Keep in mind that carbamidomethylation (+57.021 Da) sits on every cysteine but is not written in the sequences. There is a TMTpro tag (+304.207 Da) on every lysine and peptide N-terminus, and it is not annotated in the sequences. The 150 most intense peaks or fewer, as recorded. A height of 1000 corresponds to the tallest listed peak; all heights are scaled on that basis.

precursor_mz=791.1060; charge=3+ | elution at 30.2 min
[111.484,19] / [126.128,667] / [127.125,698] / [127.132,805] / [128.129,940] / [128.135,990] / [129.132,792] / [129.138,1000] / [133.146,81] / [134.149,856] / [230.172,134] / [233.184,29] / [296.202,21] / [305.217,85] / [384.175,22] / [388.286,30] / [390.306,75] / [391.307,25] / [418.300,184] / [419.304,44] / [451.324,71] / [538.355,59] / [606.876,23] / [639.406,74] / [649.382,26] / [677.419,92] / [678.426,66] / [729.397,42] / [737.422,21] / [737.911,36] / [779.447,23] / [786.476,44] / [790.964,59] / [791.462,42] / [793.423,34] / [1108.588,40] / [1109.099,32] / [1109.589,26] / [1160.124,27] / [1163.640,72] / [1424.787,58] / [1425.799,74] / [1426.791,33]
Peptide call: LKTECGCQFTSK
ID confidence: 0.99
PTMs: only the fixed ones
Theoretical neutral mass: 2370.2857 Da
Intensity explained: 89%
Bonds covered: 7 of 11
Order taken from the database: K2-G6
Marked peaks:
- reporter ion, 129.138
- reporter ion, 128.135
- reporter ion, 128.129
- reporter ion, 134.149
- reporter ion, 127.132
- reporter ion, 129.132
- reporter ion, 127.125
- reporter ion, 126.128
- b1+, 418.300
- tag ion, 305.217
- reporter ion, 133.146
- a1+, 390.306
- y3+, 639.406
- y1+, 451.324
- y2+, 538.355
- y4+, 786.476
- b1+ iso1, 419.304
- b7++, 729.397
- b8++, 793.423
- b6++, 649.382
- a1+ iso1, 391.307

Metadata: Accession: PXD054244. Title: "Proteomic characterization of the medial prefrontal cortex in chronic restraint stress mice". Organism: Mus musculus. The sample: material: medial prefrontal cortex. Peptides were produced with trypsin as the protease. These spectra were measured on Orbitrap Fusion Lumos.